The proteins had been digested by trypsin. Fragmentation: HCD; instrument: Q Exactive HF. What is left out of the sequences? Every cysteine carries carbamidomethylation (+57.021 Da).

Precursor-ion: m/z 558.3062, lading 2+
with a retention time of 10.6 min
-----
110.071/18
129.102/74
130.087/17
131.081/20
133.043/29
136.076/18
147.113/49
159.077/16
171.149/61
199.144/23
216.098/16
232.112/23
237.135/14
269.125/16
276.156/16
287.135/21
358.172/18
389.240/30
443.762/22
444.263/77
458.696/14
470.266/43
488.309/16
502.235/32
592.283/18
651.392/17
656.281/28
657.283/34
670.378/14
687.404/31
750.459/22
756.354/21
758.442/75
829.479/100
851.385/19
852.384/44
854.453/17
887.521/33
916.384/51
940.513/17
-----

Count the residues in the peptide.
It has 11 residues.

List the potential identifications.
ASQAAQAVLEK
Probability: 99%

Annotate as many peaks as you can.
129.102 y1-H2O+; 130.087 y1-NH3+; 131.081 a2+; 147.113 y1+; 159.077 b2+; 216.098 internal SQ; 269.125 b3-H2O+; 276.156 y2+; 287.135 b3+; 358.172 b4+; 389.240 y3+; 470.266 y9-H2O++; 488.309 y4+; 670.378 y6-NH3+; 687.404 y6+; 758.442 y7+; 829.479 y8+; 940.513 y9-NH3+

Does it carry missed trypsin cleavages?
There are none.

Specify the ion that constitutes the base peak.
The ion y8+ gives the peak at m/z 829.479; it corresponds to the last 8 residues (AAQAVLEK), charge 1+.

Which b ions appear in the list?
b2, b3 and b4.

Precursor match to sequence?
Error -0.3 ppm vs. calculated m/z 558.3064.